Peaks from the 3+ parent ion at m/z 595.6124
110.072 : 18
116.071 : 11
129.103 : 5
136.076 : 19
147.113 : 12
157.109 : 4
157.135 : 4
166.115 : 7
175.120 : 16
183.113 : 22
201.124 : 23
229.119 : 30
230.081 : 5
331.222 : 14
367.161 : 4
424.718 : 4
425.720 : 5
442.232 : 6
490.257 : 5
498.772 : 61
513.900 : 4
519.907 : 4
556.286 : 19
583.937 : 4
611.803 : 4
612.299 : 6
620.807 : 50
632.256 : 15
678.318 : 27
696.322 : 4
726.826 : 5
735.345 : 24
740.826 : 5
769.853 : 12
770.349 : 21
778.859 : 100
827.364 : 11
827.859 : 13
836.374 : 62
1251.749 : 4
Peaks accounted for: 175.120 is y1 +R | 331.222 is y2 +R | 166.115 is y2^2 | 442.232 is y7^2 | 498.772 is y8^2 +I | 556.286 is y9^2 +D | 620.807 is y10^2 +E | 678.318 is y11^2 +D | 735.345 is y12^2 +N | 778.859 is y13^2 +S | 836.374 is y14^2 +N[+0.9840] | 229.119 is b2 +LN[+0.9840] | 157.109 is y1-H2O | 490.257 is y8-NH3^2 | 611.803 is y10-H2O^2 | 612.299 is y10-NH3^2 | 726.826 is y12-NH3^2 | 769.853 is y13-H2O^2 | 770.349 is y13-NH3^2 | 827.364 is y14-H2O^2 | 827.859 is y14-NH3^2 | 201.124 is a2 | 110.072 is H immonium
Sequences that fit:
#1 LN[+0.9840]SNDEDIHTANERR [0.99]
PTMs: deamidation on N2
Chemical formula: C70H113N25O30
Mass error: +3.8 ppm
Intensity explained: 80%
Backbone bonds with an ion: 10 of 14
From protein: Argininosuccinate lyase (ASL, P04424)
Location: 81-95
Taxon: Homo sapiens

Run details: Sampled organism(s): Homo sapiens. Recorded for this sample: method: Q Exactive, LC-MS/MS. The proteins underwent trypsin digestion. The method of fragmentation was HCD.